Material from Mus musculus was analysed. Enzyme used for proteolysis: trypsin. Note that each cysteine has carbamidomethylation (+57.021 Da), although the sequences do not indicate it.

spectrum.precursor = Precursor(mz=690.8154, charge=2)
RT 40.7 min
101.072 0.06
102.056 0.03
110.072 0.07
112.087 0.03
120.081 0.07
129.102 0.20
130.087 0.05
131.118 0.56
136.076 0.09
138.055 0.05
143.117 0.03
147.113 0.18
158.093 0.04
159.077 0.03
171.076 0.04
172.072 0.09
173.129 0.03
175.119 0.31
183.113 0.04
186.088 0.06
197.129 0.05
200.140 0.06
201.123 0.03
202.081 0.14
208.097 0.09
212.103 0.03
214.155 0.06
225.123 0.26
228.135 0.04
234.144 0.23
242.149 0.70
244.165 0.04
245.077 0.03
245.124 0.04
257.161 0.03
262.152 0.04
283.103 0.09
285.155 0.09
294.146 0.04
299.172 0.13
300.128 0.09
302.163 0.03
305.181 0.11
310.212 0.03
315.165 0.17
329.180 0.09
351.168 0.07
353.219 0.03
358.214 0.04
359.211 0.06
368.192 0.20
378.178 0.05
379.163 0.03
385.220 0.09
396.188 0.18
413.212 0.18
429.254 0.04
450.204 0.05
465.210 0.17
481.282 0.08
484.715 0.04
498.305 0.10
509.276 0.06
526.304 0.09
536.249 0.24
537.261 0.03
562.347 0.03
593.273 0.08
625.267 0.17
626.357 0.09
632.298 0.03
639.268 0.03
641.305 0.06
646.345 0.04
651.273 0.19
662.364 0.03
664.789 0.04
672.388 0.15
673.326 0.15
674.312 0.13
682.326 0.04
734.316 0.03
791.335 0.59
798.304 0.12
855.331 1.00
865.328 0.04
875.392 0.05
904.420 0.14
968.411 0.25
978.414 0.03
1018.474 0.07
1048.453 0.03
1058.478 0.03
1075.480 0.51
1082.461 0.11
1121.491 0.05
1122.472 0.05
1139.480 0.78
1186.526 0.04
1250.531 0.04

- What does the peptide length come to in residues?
  A total of 13 residues.

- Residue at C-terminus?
  Lysine, written K.

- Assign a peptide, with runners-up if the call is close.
  LQGNIGM[Oxidation]DACASK
Est. probability: 99%

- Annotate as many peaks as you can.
  855.331 y8, 1139.480 y11, 242.149 b2, 791.335 y8-CH4SO, 1075.480 y11-CH4SO, 225.123 b2-NH3, 968.411 y9, 536.249 y5, 234.144 y2, 129.102 y1-H2O, 651.273 y6, 147.113 y1, 413.212 b4, 396.188 b4-NH3, 465.210 y4, 625.267 y12-H2O^2, 904.420 y9-CH4SO, 299.172 b3, 798.304 y7, 305.181 y3, 1082.461 y10, 498.305 a5, 285.155 int GNI, 526.304 b5, 300.128 int QGN, 385.220 a4, 172.072 int GN, 101.072 Q immonium, 214.155 a2, 509.276 b5-NH3, 200.140 int NI-CO, 186.088 int QG, 130.087 y1-NH3, 158.093 int QG-CO, 484.715 y9^2, 1250.531 y12-NH3, 228.135 int NI, 159.077 int AS, 734.316 y7-CH4SO